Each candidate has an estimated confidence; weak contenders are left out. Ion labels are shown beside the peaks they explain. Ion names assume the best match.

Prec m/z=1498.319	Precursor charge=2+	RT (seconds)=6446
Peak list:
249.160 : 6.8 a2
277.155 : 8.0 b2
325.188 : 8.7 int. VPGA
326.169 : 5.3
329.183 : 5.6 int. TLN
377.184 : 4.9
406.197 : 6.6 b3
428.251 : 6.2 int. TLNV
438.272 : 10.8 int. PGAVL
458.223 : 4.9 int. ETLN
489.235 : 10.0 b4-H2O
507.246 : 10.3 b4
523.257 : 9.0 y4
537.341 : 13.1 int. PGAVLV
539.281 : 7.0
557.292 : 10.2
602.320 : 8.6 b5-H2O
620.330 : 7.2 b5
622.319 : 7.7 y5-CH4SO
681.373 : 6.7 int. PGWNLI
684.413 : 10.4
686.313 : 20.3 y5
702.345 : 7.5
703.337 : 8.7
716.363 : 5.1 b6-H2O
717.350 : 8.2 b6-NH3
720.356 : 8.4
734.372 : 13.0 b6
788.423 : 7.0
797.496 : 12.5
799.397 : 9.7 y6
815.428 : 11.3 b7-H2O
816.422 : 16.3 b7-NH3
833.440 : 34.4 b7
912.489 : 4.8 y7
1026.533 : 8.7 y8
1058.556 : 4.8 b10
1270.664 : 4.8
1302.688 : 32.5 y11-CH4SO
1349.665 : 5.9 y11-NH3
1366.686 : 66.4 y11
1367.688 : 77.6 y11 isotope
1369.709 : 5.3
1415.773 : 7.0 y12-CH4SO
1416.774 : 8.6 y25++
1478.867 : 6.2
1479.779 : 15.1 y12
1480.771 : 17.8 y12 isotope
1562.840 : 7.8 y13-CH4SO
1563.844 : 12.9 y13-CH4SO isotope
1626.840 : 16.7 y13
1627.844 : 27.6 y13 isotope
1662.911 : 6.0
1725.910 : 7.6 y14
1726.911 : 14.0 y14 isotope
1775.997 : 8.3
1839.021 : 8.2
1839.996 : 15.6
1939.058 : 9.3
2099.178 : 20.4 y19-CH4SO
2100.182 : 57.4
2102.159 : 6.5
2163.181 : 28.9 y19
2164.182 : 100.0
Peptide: YIETLNVPGAVLVFLPGWNLIYTM[+15.9949]QK (secure, 99%)
Modifications: oxidation on M24 | Share of listed intensity explained: 67% | Bond coverage: 17 of 25 | Source protein: ATP-dependent RNA helicase A (DHX9, Q08211) | Residues: 643-668 | Protein's organism: Homo sapiens | Observed mass: 2994.623 Da | Order not shown by the fragments: P8-A10, V11-L12, P16-W18, T23-K26

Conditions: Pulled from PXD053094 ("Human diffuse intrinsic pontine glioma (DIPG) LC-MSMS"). Organism: Homo sapiens. Digestion: trypsin. The measurements used Q Exactive HF as the mass spectrometer and HCD for fragmentation.